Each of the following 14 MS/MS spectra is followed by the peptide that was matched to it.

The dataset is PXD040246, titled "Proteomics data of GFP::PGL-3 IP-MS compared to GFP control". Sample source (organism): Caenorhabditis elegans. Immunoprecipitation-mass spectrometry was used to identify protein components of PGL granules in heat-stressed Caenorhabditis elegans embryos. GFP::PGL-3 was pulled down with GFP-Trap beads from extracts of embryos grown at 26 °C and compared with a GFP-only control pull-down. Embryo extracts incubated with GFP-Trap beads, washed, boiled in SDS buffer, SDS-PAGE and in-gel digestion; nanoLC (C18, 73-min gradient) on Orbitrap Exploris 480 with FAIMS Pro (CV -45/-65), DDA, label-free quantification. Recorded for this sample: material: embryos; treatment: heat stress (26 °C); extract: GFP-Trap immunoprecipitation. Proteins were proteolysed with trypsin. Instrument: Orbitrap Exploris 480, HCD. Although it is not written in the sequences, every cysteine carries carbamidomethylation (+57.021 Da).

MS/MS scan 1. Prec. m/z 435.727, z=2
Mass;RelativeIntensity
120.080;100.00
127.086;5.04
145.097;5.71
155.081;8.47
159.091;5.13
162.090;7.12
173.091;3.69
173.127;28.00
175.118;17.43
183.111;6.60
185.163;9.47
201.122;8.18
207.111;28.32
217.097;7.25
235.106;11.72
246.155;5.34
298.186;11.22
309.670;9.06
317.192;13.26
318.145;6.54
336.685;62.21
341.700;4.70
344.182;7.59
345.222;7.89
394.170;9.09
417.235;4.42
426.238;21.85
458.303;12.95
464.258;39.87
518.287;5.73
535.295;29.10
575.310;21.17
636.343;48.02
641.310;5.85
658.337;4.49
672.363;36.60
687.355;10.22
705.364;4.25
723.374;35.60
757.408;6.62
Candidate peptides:
1. FSTAFAAR, secure, 99%
Labelled peaks: 120.080 F immonium | 145.097 TA-CO internal | 155.081 TA-H2O internal | 173.091 TA internal | 175.118 y1 | 207.111 a2 | 217.097 b2-H2O | 235.106 b2 | 246.155 y2 | 309.670 y6-H2O(2+) | 317.192 y3 | 318.145 b3-H2O | 464.258 y4 | 535.295 y5 | 636.343 y6 | 705.364 y7-H2O | 723.374 y7

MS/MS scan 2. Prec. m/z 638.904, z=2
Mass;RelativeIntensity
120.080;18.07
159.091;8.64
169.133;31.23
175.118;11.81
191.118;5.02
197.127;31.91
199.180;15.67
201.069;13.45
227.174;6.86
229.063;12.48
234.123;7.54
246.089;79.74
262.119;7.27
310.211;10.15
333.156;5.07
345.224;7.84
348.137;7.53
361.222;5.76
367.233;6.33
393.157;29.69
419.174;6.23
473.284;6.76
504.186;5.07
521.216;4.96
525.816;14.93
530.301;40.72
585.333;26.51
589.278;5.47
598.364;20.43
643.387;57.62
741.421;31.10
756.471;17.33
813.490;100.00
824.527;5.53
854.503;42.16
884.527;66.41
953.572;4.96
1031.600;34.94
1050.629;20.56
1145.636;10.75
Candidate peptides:
1. IIPVIGVPLEAR, secure, 99%
Labelled peaks: 175.118 y1 | 199.180 a2 | 227.174 b2 | 310.211 IPV internal | 367.233 PVIG internal | 525.816 y10(2+) | 585.333 y5 | 741.421 y7 | 854.503 y8 | 953.572 y9 | 1050.629 y10

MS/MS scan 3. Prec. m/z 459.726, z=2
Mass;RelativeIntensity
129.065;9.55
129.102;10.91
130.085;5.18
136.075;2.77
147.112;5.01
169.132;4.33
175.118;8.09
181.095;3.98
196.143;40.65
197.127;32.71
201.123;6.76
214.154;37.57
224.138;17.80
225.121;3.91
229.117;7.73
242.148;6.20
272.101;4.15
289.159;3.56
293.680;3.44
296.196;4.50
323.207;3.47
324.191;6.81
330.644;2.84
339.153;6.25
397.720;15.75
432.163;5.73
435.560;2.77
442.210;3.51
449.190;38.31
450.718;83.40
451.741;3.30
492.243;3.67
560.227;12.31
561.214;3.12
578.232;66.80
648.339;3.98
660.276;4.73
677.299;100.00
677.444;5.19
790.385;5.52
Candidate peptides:
1. QIVECNR, secure, 99%
Labelled peaks: 175.118 y1 | 201.123 VE-CO internal | 214.154 a2 | 224.138 b2-H2O | 225.121 b2-NH3 | 229.117 VE internal | 242.148 b2 | 289.159 y2 | 323.207 b3-H2O | 324.191 b3-NH3 | 330.644 y5-NH3(2+) | 339.153 y5(2+) | 432.163 y3-NH3 | 449.190 y3 | 450.718 precursor-H2O(2+) | 560.227 y4-H2O | 578.232 y4 | 660.276 y5-NH3 | 677.299 y5 | 790.385 y6

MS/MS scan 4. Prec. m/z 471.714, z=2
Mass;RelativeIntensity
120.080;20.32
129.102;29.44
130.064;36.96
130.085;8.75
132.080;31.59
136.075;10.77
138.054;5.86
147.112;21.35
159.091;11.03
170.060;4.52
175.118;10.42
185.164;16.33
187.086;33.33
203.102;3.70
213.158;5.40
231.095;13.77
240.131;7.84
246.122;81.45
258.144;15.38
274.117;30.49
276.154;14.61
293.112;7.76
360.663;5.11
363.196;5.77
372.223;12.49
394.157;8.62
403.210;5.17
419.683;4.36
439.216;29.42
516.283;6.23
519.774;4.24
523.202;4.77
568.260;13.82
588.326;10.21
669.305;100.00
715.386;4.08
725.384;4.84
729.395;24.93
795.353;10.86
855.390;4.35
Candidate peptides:
1. SWTEYEK, secure, 99%
Labelled peaks: 129.102 y1-H2O | 130.085 y1-NH3 | 136.075 Y immonium | 147.112 y1 | 159.091 W immonium | 203.102 TE-CO internal | 231.095 TE internal | 246.122 a2 | 258.144 y2-H2O | 274.117 b2 | 276.154 y2 | 293.112 EY internal | 394.157 TEY internal | 419.683 y6-NH3(2+) | 439.216 y3 | 523.202 TEYE internal | 568.260 y4 | 669.305 y5 | 855.390 y6

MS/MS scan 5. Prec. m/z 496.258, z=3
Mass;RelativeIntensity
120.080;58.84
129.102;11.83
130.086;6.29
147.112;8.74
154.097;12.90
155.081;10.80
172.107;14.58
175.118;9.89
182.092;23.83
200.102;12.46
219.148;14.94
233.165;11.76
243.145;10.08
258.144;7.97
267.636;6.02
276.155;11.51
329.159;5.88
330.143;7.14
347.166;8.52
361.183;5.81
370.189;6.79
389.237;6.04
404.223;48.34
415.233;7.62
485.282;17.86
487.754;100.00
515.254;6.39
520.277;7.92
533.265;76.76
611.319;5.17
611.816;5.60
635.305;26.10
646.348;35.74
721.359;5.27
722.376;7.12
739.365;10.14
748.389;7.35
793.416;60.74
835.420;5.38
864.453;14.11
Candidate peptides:
1. KLHGDTSIDMIEK, secure, 99%
Labelled peaks: 129.102 y1-H2O | 130.086 y1-NH3 | 147.112 y1 | 258.144 y2-H2O | 267.636 b5-NH3(2+) | 276.155 y2 | 361.183 b7-H2O(2+) | 370.189 b7(2+) | 389.237 y3 | 520.277 y4 | 635.305 y5 | 721.359 b7-H2O | 739.365 b7 | 748.389 y6 | 835.420 y7

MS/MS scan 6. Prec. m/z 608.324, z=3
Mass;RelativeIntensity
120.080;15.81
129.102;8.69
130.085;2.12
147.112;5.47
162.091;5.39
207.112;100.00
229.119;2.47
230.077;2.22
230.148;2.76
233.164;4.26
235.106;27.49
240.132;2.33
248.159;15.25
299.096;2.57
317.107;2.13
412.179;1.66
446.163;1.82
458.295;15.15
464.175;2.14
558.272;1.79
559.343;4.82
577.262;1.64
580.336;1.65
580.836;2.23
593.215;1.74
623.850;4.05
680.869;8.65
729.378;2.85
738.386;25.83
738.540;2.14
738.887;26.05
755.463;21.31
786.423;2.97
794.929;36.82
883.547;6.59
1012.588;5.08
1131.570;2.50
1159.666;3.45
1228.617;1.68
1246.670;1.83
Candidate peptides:
1. SFIDNSFEKPVTPITK, secure, 99%
Labelled peaks: 120.080 F immonium | 129.102 y1-H2O | 130.085 y1-NH3 | 147.112 y1 | 207.112 a2 | 229.119 ID internal | 230.077 DN internal | 230.148 y2-H2O | 235.106 b2 | 248.159 y2 | 299.096 DNS-H2O internal | 317.107 DNS internal | 458.295 y4 | 464.175 DNSF internal | 559.343 y5 | 577.262 b5 | 580.336 y10(2+) | 580.836 y10(2+) isotope | 623.850 y11(2+) | 680.869 y12(2+) | 729.378 y13-H2O(2+) | 738.386 y13(2+) | 738.887 y13(2+) isotope | 755.463 y7 | 794.929 y14(2+) | 883.547 y8 | 1012.588 y9 | 1159.666 y10

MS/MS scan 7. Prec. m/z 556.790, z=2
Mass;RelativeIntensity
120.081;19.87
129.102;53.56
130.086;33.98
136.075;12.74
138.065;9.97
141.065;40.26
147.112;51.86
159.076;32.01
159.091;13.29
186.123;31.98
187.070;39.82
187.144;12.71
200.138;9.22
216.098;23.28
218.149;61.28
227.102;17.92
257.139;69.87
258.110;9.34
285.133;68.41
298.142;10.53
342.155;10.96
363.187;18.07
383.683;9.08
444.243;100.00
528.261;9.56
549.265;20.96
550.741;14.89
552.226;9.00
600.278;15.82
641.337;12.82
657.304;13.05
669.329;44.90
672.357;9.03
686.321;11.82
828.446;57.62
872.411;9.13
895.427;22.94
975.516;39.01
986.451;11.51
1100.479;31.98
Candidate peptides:
1. HFGVDIPEAK, secure, 99%
Labelled peaks: 120.081 F immonium | 129.102 y1-H2O | 130.086 y1-NH3 | 147.112 y1 | 200.138 y2-H2O | 218.149 y2 | 227.102 PE internal | 257.139 a2 | 285.133 b2 | 342.155 b3 | 444.243 y4 | 641.337 a6 | 669.329 b6 | 672.357 y6 | 828.446 y8 | 895.427 b8 | 975.516 y9

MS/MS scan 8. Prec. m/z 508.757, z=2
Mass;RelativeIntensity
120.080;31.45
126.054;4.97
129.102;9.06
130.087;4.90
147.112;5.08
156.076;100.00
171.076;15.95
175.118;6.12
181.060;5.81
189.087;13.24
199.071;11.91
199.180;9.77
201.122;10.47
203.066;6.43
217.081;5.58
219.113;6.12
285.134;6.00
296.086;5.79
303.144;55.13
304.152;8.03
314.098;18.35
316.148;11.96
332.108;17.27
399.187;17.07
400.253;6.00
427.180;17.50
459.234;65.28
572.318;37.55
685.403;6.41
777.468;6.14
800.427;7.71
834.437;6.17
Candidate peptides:
1. ESDLLGVFH, secure, 99%
Labelled peaks: 120.080 F immonium | 156.076 y1 | 189.087 a2 | 199.071 b2-H2O | 203.066 SD internal | 217.081 b2 | 285.134 y2-H2O | 303.144 y2 | 314.098 b3-H2O | 316.148 SDL internal | 332.108 b3 | 427.180 b4-H2O | 459.234 y4 | 572.318 y5 | 685.403 y6 | 800.427 y7

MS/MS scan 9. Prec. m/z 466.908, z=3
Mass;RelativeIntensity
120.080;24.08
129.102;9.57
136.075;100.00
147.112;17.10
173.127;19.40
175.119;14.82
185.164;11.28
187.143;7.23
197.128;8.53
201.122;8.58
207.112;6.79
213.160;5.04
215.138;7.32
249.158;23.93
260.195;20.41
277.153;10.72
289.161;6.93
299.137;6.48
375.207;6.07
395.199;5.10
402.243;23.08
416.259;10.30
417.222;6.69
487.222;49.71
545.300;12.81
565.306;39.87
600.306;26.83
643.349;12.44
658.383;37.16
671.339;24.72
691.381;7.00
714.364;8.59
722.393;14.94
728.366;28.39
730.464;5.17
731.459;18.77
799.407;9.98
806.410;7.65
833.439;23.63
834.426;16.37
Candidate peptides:
1. RGASDLAYYLNR, secure, 99%
Labelled peaks: 136.075 Y immonium | 175.119 y1 | 249.158 YL-CO internal | 277.153 YL internal | 289.161 y2 | 402.243 y3 | 487.222 b5 | 565.306 y4 | 600.306 b6 | 643.349 a7 | 671.339 b7 | 728.366 y5 | 799.407 y6

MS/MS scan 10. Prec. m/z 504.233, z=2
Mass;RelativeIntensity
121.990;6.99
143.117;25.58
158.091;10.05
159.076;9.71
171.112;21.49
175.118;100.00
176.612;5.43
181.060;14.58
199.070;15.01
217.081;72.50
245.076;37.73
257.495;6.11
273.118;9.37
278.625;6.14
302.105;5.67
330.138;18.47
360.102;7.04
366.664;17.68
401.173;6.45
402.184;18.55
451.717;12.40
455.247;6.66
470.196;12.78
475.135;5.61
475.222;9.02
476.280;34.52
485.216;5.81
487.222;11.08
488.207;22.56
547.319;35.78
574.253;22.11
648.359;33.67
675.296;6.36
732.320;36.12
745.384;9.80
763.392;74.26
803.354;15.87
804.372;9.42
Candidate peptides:
1. DEDTASTIR, probable, 90%
Labelled peaks: 158.091 y1-NH3 | 159.076 AS internal | 175.118 y1 | 217.081 a2 | 245.076 b2 | 360.102 b3 | 476.280 y4 | 547.319 y5 | 648.359 y6 | 745.384 y7-H2O | 763.392 y7

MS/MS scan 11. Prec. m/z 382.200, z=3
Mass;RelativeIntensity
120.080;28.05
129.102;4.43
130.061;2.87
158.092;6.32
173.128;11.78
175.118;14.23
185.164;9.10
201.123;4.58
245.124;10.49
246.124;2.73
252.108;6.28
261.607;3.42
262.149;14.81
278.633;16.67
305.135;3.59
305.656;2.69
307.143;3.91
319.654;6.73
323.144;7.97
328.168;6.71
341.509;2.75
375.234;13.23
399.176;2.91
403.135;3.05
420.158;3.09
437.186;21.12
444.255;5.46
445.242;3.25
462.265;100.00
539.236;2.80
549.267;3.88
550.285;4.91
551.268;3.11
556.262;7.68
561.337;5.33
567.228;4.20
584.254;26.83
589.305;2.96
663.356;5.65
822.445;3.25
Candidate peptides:
1. NAHNFVSLSR, secure, 99%
Labelled peaks: 120.080 F immonium | 158.092 a2 | 173.128 SL-CO internal | 175.118 y1 | 201.123 SL internal | 245.124 y2-NH3 | 252.108 HN internal | 262.149 y2 | 305.135 b3-H2O | 323.144 b3 | 375.234 y3 | 399.176 HNF internal | 420.158 b4-NH3 | 437.186 b4 | 444.255 y4-H2O | 445.242 y4-NH3 | 462.265 y4 | 556.262 a5 | 561.337 y5 | 567.228 b5-NH3 | 584.254 b5 | 822.445 y7

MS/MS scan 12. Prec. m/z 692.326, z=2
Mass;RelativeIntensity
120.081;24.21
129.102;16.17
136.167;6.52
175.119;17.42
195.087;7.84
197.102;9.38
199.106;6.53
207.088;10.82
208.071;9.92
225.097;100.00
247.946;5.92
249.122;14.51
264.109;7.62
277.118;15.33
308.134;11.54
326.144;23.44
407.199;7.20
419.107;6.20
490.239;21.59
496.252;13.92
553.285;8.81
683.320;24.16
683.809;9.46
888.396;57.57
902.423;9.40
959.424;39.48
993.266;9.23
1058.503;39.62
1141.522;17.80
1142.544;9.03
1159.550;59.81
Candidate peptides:
1. SHTVAPWDWER, secure, 99%
Labelled peaks: 175.119 y1 | 197.102 a2 | 207.088 b2-H2O | 225.097 b2 | 308.134 b3-H2O | 326.144 b3 | 407.199 b4-H2O | 490.239 y3 | 496.252 b5 | 683.320 precursor-H2O(2+) | 683.809 precursor-NH3(2+) | 888.396 y6 | 959.424 y7 | 1058.503 y8 | 1141.522 y9-H2O | 1159.550 y9

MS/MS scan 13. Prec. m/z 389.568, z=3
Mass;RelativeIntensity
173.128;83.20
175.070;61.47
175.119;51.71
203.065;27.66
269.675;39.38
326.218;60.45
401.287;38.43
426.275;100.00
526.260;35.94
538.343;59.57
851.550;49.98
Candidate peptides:
1. DSLSLLHILR, secure, 99%
Labelled peaks: 175.070 a2 | 175.119 y1 | 203.065 b2 | 269.675 y4(2+) | 326.218 y5(2+) | 401.287 y3 | 426.275 y7(2+) | 538.343 y4 | 851.550 y7

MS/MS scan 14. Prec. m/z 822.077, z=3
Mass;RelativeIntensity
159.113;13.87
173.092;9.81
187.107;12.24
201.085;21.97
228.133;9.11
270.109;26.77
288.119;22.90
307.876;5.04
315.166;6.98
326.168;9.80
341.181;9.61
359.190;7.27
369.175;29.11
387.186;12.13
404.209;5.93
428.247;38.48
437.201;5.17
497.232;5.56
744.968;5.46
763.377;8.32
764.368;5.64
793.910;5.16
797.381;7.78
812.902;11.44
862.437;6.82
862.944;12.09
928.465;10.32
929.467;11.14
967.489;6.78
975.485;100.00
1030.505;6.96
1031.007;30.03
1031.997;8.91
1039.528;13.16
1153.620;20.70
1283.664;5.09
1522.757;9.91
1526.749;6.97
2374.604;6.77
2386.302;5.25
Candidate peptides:
1. AESVQPEVVNEEPKPSTSQPPSK, probable, 90%
Labelled peaks: 159.113 SV-CO internal | 173.092 a2 | 187.107 SV internal | 201.085 b2 | 228.133 VQ internal | 270.109 b3-H2O | 288.119 b3 | 315.166 SVQ internal | 326.168 PEV internal | 359.190 a4 | 369.175 b4-H2O | 387.186 b4 | 428.247 y4 | 497.232 b5-H2O | 763.377 y14(2+) | 812.902 y15(2+) | 862.437 y16(2+) | 862.944 y16(2+) isotope | 928.465 y9 | 929.467 y9 isotope | 975.485 y18(2+) | 1030.505 y19-H2O(2+) | 1031.007 y19-NH3(2+) | 1039.528 y19(2+) | 1153.620 y11